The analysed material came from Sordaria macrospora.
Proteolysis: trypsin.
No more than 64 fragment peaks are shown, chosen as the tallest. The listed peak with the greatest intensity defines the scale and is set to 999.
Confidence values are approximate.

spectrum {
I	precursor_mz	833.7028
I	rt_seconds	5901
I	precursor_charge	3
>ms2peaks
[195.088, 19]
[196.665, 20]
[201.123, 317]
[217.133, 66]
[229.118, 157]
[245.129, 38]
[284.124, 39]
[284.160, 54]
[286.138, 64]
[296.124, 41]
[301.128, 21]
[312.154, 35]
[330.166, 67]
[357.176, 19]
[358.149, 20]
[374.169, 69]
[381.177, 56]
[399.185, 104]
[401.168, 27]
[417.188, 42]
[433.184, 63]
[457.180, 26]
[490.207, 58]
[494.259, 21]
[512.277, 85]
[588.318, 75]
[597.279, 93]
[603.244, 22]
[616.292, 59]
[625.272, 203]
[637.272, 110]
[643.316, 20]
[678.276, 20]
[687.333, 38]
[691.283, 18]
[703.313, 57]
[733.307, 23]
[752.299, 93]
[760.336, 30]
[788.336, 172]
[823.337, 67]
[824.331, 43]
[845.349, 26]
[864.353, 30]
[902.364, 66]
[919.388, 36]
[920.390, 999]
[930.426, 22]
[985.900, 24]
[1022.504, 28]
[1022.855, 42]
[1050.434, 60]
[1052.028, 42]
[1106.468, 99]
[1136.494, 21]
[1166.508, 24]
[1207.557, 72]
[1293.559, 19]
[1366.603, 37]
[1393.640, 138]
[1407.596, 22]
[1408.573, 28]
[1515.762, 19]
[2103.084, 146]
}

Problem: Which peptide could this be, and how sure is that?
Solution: DLTSLMTDSKDWWPADFGHYGG
Assignment confidence: near certain

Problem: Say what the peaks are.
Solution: y_9+ 920.390 | a_2+ 201.123 | int(PADFGH) 625.272 | b_2+ 229.118 | b_12+ 1393.640 | y_6+ 637.272 | b_4-H2O+ 399.185 | y_10+ 1106.468 | y_7+ 752.299 | b_5-H2O+ 512.277 | b_11+ 1207.557 | y_8+ 823.337 | b_3+ 330.166 | y_4+ 433.184 | int(KDWW) 616.292 | y_5+ 490.207 | y_3+ 296.124 | int(PAD) 284.124 | b_3-H2O+ 312.154 | int(DFGH) 457.180 | int(HY) 301.128 | int(GHY) 358.149 | b_6-H2O+ 643.316 | int(GH) 195.088

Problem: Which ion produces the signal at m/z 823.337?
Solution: The ion y_8+ accounts for m/z 823.337: the last 8 residues (ADFGHYGG), charge 1+.

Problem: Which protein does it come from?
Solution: Catalase-peroxidase (katG, A0A8S8ZXI8), residues 62 to 83.

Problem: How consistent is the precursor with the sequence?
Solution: Computed m/z 833.7022, giving +0.7 ppm error.